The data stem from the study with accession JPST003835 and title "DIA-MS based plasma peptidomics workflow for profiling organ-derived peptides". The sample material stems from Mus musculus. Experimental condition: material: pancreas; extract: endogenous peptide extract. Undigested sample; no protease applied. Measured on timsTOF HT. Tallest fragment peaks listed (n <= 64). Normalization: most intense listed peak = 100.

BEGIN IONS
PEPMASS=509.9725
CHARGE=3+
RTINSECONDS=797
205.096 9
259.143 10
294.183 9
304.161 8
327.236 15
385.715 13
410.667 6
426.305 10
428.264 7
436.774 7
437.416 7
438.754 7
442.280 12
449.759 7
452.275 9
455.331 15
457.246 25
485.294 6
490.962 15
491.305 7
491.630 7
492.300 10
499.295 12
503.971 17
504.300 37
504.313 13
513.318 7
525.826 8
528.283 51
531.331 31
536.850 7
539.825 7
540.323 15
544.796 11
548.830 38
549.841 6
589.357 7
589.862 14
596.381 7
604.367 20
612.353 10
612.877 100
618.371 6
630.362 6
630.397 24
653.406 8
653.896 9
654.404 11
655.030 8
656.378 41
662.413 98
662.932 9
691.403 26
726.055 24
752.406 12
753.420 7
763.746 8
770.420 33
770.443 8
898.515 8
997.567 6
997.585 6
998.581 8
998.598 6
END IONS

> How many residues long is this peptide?
It contains 13 residues.

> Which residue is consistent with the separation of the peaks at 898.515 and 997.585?
The observed gap, 99.070, agrees with the residue mass of valine (V), 99.068.

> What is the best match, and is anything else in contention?
GFVKVVKNKAYFK
Match confidence: high

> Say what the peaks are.
612.877 = y10(2+); 662.413 = y11(2+); 528.283 = y4; 656.378 = y5; 548.830 = y9(2+); 504.300 = parent-NH3(3+); 770.420 = y6; 531.331 = b5; 691.403 = b12(2+); 457.246 = y3; 630.397 = b6; 604.367 = y10-NH3(2+); 503.971 = parent-H2O(3+); 455.331 = internal-KVVK; 540.323 = y9-NH3(2+); 385.715 = y6(2+); 499.295 = y8(2+); 442.280 = internal-KNKA; 492.300 = b9-NH3(2+); 426.305 = internal-VKVV; 205.096 = b2; 294.183 = y2; 653.896 = y11-NH3(2+); 898.515 = y7; 304.161 = b3; 513.318 = b5-H2O; 428.264 = b8-NH3(2+); 436.774 = b8(2+); 449.759 = y7(2+); 997.585 = y8